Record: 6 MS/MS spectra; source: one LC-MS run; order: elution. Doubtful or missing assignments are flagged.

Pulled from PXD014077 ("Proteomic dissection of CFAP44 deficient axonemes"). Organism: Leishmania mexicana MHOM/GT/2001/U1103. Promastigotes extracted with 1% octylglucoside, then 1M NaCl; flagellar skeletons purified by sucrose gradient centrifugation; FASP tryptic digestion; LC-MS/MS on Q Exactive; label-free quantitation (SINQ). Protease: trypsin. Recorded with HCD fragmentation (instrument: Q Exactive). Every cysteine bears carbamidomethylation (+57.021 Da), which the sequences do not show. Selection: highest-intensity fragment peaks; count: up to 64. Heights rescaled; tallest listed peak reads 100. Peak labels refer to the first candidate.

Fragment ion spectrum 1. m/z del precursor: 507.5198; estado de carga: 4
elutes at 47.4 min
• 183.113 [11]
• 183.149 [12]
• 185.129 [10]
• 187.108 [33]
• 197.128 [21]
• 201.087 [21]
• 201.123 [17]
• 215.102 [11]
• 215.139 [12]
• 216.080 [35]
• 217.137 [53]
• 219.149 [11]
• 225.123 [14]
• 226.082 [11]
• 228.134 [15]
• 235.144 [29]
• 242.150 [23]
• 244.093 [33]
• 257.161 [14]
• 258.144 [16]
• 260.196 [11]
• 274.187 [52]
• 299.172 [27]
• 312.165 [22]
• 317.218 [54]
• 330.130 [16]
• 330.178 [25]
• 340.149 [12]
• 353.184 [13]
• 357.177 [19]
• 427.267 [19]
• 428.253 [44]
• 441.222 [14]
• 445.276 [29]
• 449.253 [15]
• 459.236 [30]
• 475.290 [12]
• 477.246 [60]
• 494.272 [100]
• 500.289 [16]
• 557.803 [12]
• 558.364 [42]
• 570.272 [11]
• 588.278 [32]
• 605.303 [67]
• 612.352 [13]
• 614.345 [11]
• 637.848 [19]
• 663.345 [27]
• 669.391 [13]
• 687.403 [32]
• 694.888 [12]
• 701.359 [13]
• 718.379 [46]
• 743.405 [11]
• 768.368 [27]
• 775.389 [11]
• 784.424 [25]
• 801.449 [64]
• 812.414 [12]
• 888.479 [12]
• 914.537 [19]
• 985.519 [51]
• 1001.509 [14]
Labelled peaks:
m/z 775.389: y6
m/z 888.479: y7 +L
m/z 985.519: y8 +P
m/z 718.379: y12^2
m/z 235.144: a2
Sequence: YVATVGVDVHPLTFHTNR isolated at M+1
Conf.: low
Not ruled out: -

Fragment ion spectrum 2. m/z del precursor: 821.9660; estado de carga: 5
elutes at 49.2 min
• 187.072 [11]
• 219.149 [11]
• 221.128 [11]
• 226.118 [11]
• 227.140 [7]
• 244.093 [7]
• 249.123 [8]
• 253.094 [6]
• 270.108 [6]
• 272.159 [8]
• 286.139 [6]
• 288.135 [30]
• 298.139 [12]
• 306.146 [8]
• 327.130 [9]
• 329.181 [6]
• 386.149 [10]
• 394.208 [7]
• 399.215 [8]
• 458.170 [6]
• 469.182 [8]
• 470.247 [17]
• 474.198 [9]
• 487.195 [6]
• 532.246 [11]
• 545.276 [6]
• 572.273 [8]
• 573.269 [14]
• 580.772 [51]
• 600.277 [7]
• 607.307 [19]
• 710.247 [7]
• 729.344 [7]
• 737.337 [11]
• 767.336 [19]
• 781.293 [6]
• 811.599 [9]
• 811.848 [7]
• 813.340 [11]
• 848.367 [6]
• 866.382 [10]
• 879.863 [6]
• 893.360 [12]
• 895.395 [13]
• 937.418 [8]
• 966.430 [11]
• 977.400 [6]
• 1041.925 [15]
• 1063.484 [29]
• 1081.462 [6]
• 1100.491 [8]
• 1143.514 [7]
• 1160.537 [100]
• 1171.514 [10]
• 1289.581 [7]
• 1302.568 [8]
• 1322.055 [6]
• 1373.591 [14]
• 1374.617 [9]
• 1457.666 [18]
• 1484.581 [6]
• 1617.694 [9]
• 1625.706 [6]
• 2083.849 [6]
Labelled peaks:
m/z 470.247: y4
m/z 607.307: y5 +H
m/z 767.336: y6 +C
m/z 895.395: y7 +Q
m/z 966.430: y8 +A
m/z 1063.484: y9 +P
m/z 532.246: y9^2
m/z 1160.537: y10 +P
m/z 580.772: y10^2
m/z 1289.581: y11 +E
m/z 1457.666: y13 +PA
m/z 729.344: y13^2
m/z 1617.694: y14 +C
m/z 1322.055: y23^2
m/z 1081.462: y29^3
m/z 272.159: b3 +TAV
m/z 329.181: b4 +G
m/z 1143.514: y10-NH3
m/z 187.072: internal GE
m/z 221.128: internal TF-CO
m/z 226.118: internal PGA
m/z 244.093: internal GEG
m/z 249.123: internal TF
m/z 253.094: internal HD
m/z 286.139: internal VGE
m/z 288.135: internal GTF-H2O
m/z 298.139: internal PAE
m/z 306.146: internal GTF
m/z 386.149: internal PGAC
m/z 394.208: internal PPAQ
m/z 458.170: internal CPAE
m/z 487.195: internal PGACT
m/z 600.277: internal PGACTI
Sequence: TAVGEGTFVPGACTIHEAYAMAHDCPAEPPAQCHASHR isolated at M+2
Conf.: high
Not ruled out: -

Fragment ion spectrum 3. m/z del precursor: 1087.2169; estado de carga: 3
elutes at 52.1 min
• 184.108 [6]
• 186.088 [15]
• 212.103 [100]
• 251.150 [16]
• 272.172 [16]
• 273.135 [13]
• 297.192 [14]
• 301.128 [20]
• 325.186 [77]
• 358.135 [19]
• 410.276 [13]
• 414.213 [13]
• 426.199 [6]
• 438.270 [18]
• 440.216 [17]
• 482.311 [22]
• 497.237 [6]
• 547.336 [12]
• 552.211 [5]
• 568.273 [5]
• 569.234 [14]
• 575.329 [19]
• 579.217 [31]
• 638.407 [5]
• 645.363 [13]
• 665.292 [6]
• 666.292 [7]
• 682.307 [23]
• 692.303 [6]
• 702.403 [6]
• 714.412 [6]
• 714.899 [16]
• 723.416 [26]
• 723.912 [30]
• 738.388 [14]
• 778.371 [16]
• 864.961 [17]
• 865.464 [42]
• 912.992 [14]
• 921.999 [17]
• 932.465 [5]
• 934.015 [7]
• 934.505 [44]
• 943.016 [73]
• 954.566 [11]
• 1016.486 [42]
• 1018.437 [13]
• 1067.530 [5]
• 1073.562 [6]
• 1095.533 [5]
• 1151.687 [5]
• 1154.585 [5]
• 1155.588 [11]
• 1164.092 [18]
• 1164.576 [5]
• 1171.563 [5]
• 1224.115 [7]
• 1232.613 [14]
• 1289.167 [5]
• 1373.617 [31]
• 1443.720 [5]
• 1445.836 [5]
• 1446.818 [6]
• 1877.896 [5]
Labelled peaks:
m/z 272.172: y2 +PR
m/z 482.311: y4 +PI
m/z 638.407: y5 +R
m/z 1445.836: y13
m/z 723.416: y13^2
m/z 943.016: y17^2
m/z 186.088: b2 +NA
m/z 358.135: b4 +GD
m/z 569.234: b6 +PN
m/z 682.307: b7 +I
m/z 932.465: b9 +LH
m/z 1095.533: b10 +Y
m/z 1373.617: b12 +YD
m/z 714.412: y13-H2O^2
m/z 714.899: y13-NH3^2
m/z 934.015: y17-H2O^2
m/z 934.505: y17-NH3^2
m/z 1073.562: y19-NH3^2
m/z 1154.585: y20-H2O^2
m/z 552.211: b6-NH3
m/z 665.292: b7-NH3
m/z 778.371: b8-NH3
m/z 1067.530: a10
m/z 325.186: internal PNI
m/z 414.213: internal LHY
m/z 438.270: internal PNIL
m/z 440.216: internal DPNI
m/z 575.329: internal PNILH
m/z 666.292: b7-NH3 M+1
m/z 723.912: y13^2 M+1
Sequence: NAGDPNILHYYDPNIDSMPAAPPRRPIPR isolated at M+2
Conf.: high
Not ruled out: -

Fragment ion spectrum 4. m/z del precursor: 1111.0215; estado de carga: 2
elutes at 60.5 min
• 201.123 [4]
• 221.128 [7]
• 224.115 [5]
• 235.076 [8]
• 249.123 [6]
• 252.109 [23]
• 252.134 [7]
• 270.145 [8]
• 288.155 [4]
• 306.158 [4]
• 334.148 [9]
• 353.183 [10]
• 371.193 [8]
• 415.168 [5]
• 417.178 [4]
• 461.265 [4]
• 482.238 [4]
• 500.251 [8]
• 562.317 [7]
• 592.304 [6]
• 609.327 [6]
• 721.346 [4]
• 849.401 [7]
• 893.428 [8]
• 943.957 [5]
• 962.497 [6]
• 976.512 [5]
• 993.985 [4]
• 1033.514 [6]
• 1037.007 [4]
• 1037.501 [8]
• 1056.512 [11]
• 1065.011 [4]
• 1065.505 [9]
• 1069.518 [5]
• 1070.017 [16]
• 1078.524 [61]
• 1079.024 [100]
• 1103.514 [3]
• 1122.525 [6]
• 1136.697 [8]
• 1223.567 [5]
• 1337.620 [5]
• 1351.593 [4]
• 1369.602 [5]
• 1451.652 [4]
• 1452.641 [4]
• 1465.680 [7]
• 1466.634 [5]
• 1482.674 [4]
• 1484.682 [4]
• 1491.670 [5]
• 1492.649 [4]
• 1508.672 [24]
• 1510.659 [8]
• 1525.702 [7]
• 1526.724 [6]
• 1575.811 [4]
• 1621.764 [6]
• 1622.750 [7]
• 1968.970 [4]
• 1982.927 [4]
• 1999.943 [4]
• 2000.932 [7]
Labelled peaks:
m/z 609.327: y4
m/z 1525.702: y12
m/z 893.428: y14^2 +FI
m/z 943.957: y15^2 +T
m/z 1037.007: y17^2 +SV
m/z 235.076: b2 +M(+15.99)S
m/z 334.148: b3 +V
m/z 1482.674: b13
m/z 461.265: y3-NH3
m/z 592.304: y4-NH3
m/z 721.346: y5-NH3
m/z 849.401: y6-NH3
m/z 962.497: y7-NH3
m/z 1122.525: y8-NH3
m/z 1223.567: y9-NH3
m/z 1337.620: y10-NH3
m/z 1451.652: y11-NH3
m/z 1508.672: y12-NH3
m/z 1621.764: y13-NH3
m/z 1968.970: y16-NH3
m/z 270.145: b3-CH4SO
m/z 371.193: b4-CH4SO
m/z 417.178: b4-H2O
m/z 1078.524: precursor-CH4SO^2
m/z 288.155: internal SVT
m/z 1037.501: y17^2 M+1
m/z 1079.024: precursor-CH4SO^2 M+1
Sequence: M(+15.99)SVTFIGNNTCIQEMFRR isolated at M+1
Conf.: high
Not ruled out: -

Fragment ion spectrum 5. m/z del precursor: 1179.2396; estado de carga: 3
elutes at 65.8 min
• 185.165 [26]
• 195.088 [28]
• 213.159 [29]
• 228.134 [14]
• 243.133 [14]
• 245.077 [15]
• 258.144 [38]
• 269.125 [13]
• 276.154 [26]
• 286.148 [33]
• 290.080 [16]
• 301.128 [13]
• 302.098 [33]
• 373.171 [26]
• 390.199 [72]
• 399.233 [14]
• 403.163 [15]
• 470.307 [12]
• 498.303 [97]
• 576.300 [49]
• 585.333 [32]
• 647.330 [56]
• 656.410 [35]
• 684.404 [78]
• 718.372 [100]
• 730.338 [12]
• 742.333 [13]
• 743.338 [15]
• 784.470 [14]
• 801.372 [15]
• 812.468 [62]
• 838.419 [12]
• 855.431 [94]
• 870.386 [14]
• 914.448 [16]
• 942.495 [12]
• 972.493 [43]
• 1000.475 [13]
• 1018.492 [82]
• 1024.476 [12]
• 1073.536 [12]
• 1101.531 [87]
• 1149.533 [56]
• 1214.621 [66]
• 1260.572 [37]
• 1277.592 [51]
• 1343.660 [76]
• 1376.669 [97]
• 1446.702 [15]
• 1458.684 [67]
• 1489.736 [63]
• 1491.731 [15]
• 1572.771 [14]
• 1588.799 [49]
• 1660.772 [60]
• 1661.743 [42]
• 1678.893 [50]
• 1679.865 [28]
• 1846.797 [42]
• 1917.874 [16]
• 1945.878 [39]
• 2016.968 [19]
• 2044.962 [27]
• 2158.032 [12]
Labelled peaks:
m/z 276.154: y2 +EK
m/z 390.199: y3 +N
m/z 576.300: y5 +SV
m/z 647.330: y6 +A
m/z 718.372: y7 +A
m/z 855.431: y8 +H
m/z 1018.492: y9 +Y
m/z 1149.533: y10 +M
m/z 1277.592: y11 +Q
m/z 1376.669: y12 +V
m/z 1489.736: y13 +I
m/z 1588.799: y14 +V
m/z 286.148: b2 +ER
m/z 399.233: b3 +L
m/z 498.303: b4 +V
m/z 585.333: b5 +S
m/z 684.404: b6 +V
m/z 812.468: b8 +GA
m/z 972.493: b9 +C
m/z 1101.531: b10 +E
m/z 1214.621: b11 +L
m/z 1343.660: b12 +E
m/z 1458.684: b13 +D
m/z 1846.797: b17
m/z 1945.878: b18 +V
m/z 2044.962: b19 +V
m/z 2158.032: b20 +I
m/z 1572.771: b29^2
m/z 258.144: y2-H2O
m/z 373.171: y3-NH3
m/z 1000.475: y9-H2O
m/z 1260.572: y11-NH3
m/z 269.125: b2-NH3
m/z 470.307: a4
m/z 656.410: a6
m/z 784.470: a8
m/z 1073.536: a10
m/z 1917.874: a18
m/z 185.165: internal LV-CO
m/z 213.159: internal LV
m/z 228.134: internal VQ
m/z 243.133: internal EL
m/z 245.077: internal ED
m/z 290.080: internal CE
m/z 301.128: internal YH
m/z 302.098: internal DEG
m/z 403.163: internal CEL
Sequence: ERLVSVGACELEDSDEGVVIVQMYHAASVNEK isolated at M+2
Conf.: very high
Not ruled out: -

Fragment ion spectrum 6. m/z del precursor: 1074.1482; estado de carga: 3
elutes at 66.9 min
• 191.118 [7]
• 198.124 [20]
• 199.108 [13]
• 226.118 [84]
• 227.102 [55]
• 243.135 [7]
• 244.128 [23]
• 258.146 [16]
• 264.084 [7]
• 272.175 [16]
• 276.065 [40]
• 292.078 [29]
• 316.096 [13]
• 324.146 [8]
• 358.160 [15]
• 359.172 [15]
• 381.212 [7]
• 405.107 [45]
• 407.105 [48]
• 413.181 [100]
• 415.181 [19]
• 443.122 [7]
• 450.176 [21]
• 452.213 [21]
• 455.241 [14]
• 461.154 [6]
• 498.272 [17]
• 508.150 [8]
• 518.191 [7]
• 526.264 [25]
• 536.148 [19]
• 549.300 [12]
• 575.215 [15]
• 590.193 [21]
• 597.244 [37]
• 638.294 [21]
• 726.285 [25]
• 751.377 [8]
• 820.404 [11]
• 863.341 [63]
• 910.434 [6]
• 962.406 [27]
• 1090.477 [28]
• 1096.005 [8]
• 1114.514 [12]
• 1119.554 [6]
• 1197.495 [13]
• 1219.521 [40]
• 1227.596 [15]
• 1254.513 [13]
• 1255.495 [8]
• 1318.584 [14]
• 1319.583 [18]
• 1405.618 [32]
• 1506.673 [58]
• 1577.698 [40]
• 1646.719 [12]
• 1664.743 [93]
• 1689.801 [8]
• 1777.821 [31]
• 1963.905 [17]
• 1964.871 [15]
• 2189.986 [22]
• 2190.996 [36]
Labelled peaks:
m/z 450.176: y3 +CDR
m/z 597.244: y4 +F
m/z 726.285: y5 +E
m/z 863.341: y6 +H
m/z 962.406: y7 +V
m/z 1090.477: y8 +Q
m/z 1219.521: y9 +E
m/z 1318.584: y10 +V
m/z 1405.618: y11 +S
m/z 1506.673: y12 +T
m/z 1577.698: y13 +A
m/z 1664.743: y14 +S
m/z 1777.821: y15 +I
m/z 1963.905: y16 +W
m/z 2189.986: y18 +PE
m/z 292.078: b2 +MC
m/z 407.105: b3 +D
m/z 536.148: b4 +E
m/z 1646.719: y14-H2O
m/z 264.084: a2
m/z 508.150: a4
m/z 198.124: internal PQ-CO
m/z 199.108: internal PE-CO
m/z 226.118: internal PQ
m/z 227.102: internal PE
m/z 243.135: internal EL
m/z 276.065: internal CD
m/z 358.160: internal DEL
m/z 405.107: internal CDE
m/z 413.181: internal PEW
m/z 415.181: internal DELG
m/z 452.213: internal PQPE
m/z 518.191: internal CDEL
m/z 526.264: internal PEWI
m/z 638.294: internal PQPEW
m/z 751.377: internal PQPEWI
m/z 1319.583: y10 M+1
m/z 2190.996: y18 M+1
Sequence: MCDELGVPQPEWISATSVEQVHEFCDR isolated at M+1
Conf.: very high
Not ruled out: -